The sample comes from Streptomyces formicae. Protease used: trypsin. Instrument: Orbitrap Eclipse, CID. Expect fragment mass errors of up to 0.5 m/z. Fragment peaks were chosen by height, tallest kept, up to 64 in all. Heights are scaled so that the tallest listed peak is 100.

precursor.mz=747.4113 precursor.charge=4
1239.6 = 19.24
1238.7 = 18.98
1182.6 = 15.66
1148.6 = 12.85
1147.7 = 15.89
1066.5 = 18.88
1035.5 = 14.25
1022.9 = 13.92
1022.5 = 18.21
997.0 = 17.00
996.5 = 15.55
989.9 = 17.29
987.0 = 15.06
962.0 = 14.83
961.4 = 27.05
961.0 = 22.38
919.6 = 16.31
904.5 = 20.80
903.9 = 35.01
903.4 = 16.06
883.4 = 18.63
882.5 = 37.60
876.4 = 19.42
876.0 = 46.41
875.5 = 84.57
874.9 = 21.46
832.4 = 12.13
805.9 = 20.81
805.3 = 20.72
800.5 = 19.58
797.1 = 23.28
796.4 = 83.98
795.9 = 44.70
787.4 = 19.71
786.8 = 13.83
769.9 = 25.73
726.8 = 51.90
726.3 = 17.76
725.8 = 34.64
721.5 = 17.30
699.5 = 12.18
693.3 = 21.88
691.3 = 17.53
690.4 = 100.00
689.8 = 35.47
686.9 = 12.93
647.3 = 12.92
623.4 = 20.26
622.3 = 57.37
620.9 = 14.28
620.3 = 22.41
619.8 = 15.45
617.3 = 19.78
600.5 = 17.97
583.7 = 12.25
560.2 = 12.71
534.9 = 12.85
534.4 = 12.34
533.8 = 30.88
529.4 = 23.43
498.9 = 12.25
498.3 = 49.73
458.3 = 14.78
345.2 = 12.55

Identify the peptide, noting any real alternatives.
[TMTpro]-FGLPYLADGPDSAPPVDAVTVAALLGR
ID confidence: 99%

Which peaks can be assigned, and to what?
690.4 = y14^2 | 875.5 = y18^2 | 622.3 = b3 | 498.3 = b6^2 | 795.9 = b13-18^2 | 882.5 = b5 | 903.9 = y19^2 | 725.8 = y15^2 | 533.8 = b7^2 | 961.4 = y20^2 | 529.4 = y5 | 623.4 = b3 isotope | 800.5 = y8 | 1239.6 = y25^2 | 1238.7 = b9 | 1066.5 = b7 | 883.4 = b5 isotope | 600.5 = y6 | 997.0 = y21^2 | 458.3 = y4 | 345.2 = y3 | 699.5 = y7

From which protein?
Siderophore synthetase superfamily, group A, Siderophore synthetase large component, acetyltransferase (KY5_5927, A0A291QHM7), residues 114 to 140.

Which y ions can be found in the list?
y3, y4, y5, y6, y7, y8, y14, y15, y18, y19, y20, y21 and y25.